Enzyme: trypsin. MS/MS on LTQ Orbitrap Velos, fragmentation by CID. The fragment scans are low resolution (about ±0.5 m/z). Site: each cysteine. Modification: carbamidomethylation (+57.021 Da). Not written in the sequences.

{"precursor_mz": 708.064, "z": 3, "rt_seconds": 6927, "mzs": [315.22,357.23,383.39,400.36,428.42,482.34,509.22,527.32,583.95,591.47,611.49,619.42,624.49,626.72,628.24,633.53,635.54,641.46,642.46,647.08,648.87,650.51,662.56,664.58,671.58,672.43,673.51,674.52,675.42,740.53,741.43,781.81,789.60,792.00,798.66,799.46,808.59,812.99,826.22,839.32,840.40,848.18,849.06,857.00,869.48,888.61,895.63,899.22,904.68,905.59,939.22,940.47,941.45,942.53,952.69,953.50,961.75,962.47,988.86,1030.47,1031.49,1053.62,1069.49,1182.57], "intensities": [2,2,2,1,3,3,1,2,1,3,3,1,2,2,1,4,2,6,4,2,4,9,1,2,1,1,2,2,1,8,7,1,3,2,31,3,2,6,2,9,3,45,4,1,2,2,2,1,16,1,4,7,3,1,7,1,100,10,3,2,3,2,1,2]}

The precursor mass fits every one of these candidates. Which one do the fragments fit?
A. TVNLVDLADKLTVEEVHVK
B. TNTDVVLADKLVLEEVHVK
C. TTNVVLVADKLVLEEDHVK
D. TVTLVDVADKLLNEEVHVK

A (TVNLVDLADKLTVEEVHVK). Matched b and y fragment ions: 22 for A, 8 for B, 8 for C and 9 for D.

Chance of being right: 99%
Fragment annotation:
428.42 b4
482.34 y4
591.47 y10²⁺
611.49 y5
624.49 b6-H2O
633.53 b12-H2O²⁺
648.87 y11²⁺
740.53 y6
789.60 y14-H2O²⁺
798.66 y14²⁺
839.32 y7 or y15-H2O²⁺
848.18 y15²⁺
895.63 y16-H2O²⁺
904.68 y16²⁺
939.22 b17²⁺
940.47 y8
952.69 y17-H2O²⁺
961.75 y17²⁺
988.86 b18²⁺